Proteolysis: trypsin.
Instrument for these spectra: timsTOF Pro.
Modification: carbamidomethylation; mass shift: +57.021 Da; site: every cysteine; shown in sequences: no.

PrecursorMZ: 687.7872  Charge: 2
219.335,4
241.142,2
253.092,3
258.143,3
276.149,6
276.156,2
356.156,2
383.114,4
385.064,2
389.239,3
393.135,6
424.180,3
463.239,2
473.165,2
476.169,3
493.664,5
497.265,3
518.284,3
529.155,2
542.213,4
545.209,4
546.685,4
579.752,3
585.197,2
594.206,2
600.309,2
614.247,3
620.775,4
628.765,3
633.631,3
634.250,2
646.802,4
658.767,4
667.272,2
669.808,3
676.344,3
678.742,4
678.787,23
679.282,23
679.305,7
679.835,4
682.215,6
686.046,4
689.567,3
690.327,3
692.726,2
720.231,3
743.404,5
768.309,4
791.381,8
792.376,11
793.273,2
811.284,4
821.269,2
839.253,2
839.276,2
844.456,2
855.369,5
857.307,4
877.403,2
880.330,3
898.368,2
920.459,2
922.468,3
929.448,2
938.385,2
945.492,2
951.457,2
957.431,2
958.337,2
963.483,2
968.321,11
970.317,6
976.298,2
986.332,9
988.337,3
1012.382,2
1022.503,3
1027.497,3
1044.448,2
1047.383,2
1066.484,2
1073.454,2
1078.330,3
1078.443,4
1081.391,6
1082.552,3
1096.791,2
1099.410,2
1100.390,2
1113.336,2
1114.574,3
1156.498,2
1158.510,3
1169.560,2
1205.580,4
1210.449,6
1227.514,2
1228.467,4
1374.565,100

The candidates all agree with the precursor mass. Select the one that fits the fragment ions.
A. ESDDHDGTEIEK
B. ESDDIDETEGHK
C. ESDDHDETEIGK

Choose A, ESDDHDGTEIEK.

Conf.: very high, 99%
Fragment ions:
258.14: y2-H2O
276.16: y2
389.24: y3
493.66: b9²⁺
518.28: y4
579.75: y10²⁺
676.34: y6
678.79: parent-H2O²⁺
679.28: parent-NH3²⁺
791.38: y7
839.28: b8-H2O
857.31: b8
958.34: a9
968.32: b9-H2O
986.33: b9
1081.39: b10-H2O
1099.41: b10
1158.51: y10
1210.45: b11-H2O
1227.51: y11-H2O
1228.47: b11
1374.57: parent